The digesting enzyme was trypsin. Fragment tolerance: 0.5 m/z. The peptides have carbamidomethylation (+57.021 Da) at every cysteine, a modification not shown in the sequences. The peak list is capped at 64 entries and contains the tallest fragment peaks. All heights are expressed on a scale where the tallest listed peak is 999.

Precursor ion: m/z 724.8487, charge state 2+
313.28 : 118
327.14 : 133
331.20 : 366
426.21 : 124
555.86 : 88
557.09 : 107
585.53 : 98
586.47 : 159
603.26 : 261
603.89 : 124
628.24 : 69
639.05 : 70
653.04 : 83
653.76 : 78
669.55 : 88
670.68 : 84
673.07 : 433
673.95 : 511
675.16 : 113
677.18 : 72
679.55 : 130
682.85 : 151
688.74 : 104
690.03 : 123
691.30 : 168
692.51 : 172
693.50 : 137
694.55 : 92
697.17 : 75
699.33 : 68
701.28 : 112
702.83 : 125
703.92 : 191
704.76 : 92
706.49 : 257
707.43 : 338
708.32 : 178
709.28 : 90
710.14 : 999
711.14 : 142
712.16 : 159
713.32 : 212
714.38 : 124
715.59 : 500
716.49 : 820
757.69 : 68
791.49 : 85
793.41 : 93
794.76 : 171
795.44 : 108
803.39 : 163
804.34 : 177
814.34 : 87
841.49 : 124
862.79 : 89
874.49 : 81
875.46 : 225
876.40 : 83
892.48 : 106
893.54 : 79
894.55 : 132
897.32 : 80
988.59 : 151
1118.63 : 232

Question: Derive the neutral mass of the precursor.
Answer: That works out to 1447.683 Da: (m/z − 1.00728) × 2.

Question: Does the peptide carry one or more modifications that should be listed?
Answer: No, nothing to report.

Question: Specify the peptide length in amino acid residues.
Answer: 13 residues long.

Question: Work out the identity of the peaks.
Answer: y2 331.20 | y8 892.48 | b6 628.24 | b8 875.46 | b11 1118.63 | y2-H2O 313.28 | y8-H2O 874.49 | y9-NH3 988.59 | b3-H2O 327.14 | b4-H2O 426.21 | b8 M+1 876.40

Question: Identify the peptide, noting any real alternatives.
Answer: NETVLASCGADRR
Reliability: high, 99%

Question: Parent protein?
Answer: Histone-binding protein RBBP4-like N-terminal domain-containing protein (CHLRE_12g523200v5, A8J5R1), residues 330 to 342.

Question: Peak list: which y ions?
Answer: y2 and y8.